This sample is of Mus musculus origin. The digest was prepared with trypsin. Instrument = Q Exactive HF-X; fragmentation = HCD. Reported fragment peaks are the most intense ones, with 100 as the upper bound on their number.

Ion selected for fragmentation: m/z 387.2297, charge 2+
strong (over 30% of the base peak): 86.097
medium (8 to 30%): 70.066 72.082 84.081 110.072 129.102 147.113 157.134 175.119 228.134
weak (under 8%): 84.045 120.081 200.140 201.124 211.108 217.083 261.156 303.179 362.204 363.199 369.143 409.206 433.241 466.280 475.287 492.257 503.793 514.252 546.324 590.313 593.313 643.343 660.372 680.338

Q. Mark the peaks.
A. 147.113: y1 +K | 362.204: y3 +NT | 433.241: y4 +A | 546.324: y5 +L | 660.372: y6 +N | 228.134: b2 +LN | 129.102: y1-H2O | 643.343: y6-NH3 | 211.108: b2-NH3 | 200.140: a2 | 84.081: imm(K-NH3) | 86.097: imm(L/I)

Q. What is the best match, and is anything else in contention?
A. LNLANTK
Probability: 99%

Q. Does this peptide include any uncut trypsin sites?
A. There are none.

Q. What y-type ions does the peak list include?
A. y1, y3, y4, y5 and y6.

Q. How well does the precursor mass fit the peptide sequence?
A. Error in ppm: +0.7 (calculated m/z 387.2294).

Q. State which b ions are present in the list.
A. b2.